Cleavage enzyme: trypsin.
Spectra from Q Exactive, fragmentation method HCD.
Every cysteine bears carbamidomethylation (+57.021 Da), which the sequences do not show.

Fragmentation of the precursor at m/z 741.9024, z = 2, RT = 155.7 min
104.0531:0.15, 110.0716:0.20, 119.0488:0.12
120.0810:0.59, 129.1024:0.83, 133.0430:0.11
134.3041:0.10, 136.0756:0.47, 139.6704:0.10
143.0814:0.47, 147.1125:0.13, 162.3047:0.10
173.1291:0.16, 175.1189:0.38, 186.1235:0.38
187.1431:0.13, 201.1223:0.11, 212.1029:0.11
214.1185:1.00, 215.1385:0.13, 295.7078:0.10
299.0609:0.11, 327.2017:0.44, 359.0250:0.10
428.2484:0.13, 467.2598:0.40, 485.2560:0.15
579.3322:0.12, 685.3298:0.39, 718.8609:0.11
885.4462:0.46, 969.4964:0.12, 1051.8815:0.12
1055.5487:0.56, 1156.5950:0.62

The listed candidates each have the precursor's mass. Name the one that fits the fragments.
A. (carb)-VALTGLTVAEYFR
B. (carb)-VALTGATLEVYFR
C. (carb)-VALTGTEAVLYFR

Candidate A.

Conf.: highly likely
Peak annotations: 120.0810 (imm F), 136.0756 (imm Y), 143.0814 (b1), 173.1291 (internal TV-28), 175.1189 (y1), 186.1235 (a2), 187.1431 (internal LT-28), 201.1223 (internal TV), 214.1185 (b2), 215.1385 (internal LT), 327.2017 (b3), 428.2484 (b4), 467.2598 (b5-18), 485.2560 (y3), 685.3298 (y5), 885.4462 (y7), 1055.5487 (y9), 1156.5950 (y10)